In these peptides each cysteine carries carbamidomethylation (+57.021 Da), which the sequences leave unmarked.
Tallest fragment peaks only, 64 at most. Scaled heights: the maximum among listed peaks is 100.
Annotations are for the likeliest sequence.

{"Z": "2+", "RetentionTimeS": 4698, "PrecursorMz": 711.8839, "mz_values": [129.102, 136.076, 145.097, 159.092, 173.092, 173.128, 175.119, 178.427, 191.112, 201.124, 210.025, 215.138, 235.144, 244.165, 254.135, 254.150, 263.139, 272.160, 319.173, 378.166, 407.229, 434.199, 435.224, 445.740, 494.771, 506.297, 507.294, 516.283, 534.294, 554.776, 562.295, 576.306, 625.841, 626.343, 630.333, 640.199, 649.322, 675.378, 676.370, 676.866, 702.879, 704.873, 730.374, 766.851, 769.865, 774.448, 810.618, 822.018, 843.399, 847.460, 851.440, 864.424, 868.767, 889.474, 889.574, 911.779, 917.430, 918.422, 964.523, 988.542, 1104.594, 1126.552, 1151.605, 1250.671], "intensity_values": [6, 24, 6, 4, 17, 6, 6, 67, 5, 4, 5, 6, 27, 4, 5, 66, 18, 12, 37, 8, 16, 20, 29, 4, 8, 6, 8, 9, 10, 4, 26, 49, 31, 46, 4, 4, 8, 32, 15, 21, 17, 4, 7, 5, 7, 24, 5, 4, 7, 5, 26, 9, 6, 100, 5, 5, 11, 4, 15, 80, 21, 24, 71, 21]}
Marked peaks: y1+ 175.119; y3+ 319.173; y4+ 434.199; y5+ 562.295; y6+ 675.378; y7+ 774.448; y8+ 889.474; y9+ 988.542; y9++ 494.771; y10+ 1151.605; y10++ 576.306; y11+ 1250.671; y11++ 625.841; y12++ 676.370; b2+ 173.092; b3+ 272.160; b4+ 435.224; b5+ 534.294; b6+ 649.322; b10+ 1104.594; b3-H2O+ 254.150; b5-H2O+ 516.283; b7-H2O+ 730.374; a2+ 145.097; a3+ 244.165; a4+ 407.229; a5+ 506.297; parent-H2O++ 702.879; TV-CO internal 173.128; TV internal 201.124; VY-CO internal 235.144; VY internal 263.139; YVD internal 378.166; imm Y 136.076; y11++ M+1 626.343; y12++ M+1 676.866
Shortlist:
1. ATVYVDVLKDSGR | 99%
Elemental formula: C62H103N17O21 | Calculated monoisotopic mass: 1421.7514 Da | Precursor error: +1.3 ppm | Share of listed intensity explained: 77% | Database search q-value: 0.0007 | Protein match: Apolipoprotein A-I (APOA1, P02647) | Position in protein: 39-51 | Protein's organism: Homo sapiens | Cleavage: one end was not made by the enzyme

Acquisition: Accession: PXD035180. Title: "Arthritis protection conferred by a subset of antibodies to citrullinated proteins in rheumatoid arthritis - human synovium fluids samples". The specimen is from Homo sapiens. Recorded for this sample: material: synovial fluid, immunoprecipitated; clinical group: rheumatoid arthritis. Digestion was done with trypsin. Recorded with HCD fragmentation (instrument: Orbitrap Fusion Lumos).